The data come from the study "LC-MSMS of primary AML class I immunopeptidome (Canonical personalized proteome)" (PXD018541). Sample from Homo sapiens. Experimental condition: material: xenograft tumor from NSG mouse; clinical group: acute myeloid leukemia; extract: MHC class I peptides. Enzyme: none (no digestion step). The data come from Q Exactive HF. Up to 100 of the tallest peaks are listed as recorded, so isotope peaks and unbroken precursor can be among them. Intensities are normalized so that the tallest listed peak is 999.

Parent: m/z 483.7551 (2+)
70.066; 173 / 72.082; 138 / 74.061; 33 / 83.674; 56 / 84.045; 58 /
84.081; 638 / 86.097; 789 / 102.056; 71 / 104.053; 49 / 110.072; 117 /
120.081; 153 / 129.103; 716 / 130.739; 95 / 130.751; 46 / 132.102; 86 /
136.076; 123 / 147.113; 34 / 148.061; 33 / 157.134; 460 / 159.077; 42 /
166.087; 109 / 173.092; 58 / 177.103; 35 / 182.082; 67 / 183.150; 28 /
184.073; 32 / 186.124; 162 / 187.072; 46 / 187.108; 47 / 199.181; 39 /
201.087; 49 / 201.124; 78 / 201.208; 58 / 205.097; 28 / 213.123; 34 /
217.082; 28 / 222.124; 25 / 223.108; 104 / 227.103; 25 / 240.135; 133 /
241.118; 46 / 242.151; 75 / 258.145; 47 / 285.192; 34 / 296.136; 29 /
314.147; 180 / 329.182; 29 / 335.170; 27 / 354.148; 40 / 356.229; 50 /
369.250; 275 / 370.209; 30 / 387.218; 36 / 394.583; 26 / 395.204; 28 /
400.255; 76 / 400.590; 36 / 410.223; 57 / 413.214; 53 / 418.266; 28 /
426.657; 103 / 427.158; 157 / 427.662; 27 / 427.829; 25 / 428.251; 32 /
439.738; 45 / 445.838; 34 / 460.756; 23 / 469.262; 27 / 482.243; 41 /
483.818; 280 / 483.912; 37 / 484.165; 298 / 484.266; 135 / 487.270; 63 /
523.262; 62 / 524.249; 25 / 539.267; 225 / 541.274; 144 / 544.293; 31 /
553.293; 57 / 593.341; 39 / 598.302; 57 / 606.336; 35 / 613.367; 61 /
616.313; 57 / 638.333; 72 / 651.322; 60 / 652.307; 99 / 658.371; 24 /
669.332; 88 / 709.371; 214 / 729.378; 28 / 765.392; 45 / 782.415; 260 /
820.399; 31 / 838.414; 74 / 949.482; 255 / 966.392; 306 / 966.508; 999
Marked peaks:
y1 166.087
y2 223.108
y3 354.148
y5 539.267
y6 638.333
y7 709.371
y8 838.414
b2 258.145
b3 329.182
b4 428.251
b6 613.367
y2-H2O 205.097
y8-H2O 820.399
b2-H2O 240.135
b2-NH3 241.118
a4 400.255
precursor 966.508
immonium V 72.082
immonium E-H2O 84.045
immonium K-NH3 84.081
immonium E 102.056
immonium M 104.053
immonium F 120.081
Putative peptide: KEAVGKMGF (highly likely)
Theoretical neutral mass: 965.5004 Da
Error: -5.0 ppm
Share of listed intensity explained: 31%
Bond coverage: 7 of 8
Protein: Protein zer-1 homolog (ZER1, Q7Z7L7)
Location: 515-523
Neutral mass: 965.496 Da
Order not shown by the fragments: G5-K6